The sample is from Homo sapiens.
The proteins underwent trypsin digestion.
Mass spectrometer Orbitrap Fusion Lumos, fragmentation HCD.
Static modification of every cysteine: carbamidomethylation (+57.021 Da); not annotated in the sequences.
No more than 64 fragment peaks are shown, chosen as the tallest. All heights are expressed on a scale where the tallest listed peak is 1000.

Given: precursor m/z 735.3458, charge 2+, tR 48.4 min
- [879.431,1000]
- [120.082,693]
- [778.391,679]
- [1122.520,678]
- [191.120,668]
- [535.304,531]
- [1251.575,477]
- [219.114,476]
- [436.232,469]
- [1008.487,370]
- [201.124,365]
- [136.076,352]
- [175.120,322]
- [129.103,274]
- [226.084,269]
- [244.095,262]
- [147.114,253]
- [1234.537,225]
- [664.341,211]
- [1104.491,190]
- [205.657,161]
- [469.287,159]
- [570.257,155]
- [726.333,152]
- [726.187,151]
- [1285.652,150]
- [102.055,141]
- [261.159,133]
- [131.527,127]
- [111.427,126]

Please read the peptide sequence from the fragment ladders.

The neutral mass is 1468.677 Da for the 2+ precursor at m/z 735.3458.

Reading the y ions from the C-terminus, with water plus a proton (19.018) as the start:
y1 175.120: +156.102 = R
y3 436.232: +261.112 = perhaps F + N (order unknown)
y4 535.304: +99.072 = V
y5 664.341: +129.037 = E
y6 778.391: +114.050 = N
y7 879.431: +101.040 = T
y8 1008.487: +129.056 = E
y9 1122.520: +114.033 = N
y10 1251.575: +129.055 = E
Last y -> MH+ (whole peptide): 218.11 = perhaps A + F (order unknown)

So far the sequence reads <gap 218.11>ENETNEV<gap 261.112>R, with masses in place of the unread parts.

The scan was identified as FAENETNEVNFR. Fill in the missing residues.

- FA: calculated 218.106, observed 218.11
- NF: calculated 261.111, observed 261.112
The whole peptide comes to 1468.658 Da, against 1468.677 measured.

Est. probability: 99%
Labelled peaks:
y7	879.431
immonium F	120.082
y6	778.391
y9	1122.520
a2	191.120
y4	535.304
y10	1251.575
b2	219.114
y3	436.232
y8	1008.487
y1	175.120
int(EN-H2O)	226.084
int(EN)	244.095
y10-NH3	1234.537
y5	664.341
y9-H2O	1104.491
parent-H2O++	726.333
immonium E	102.055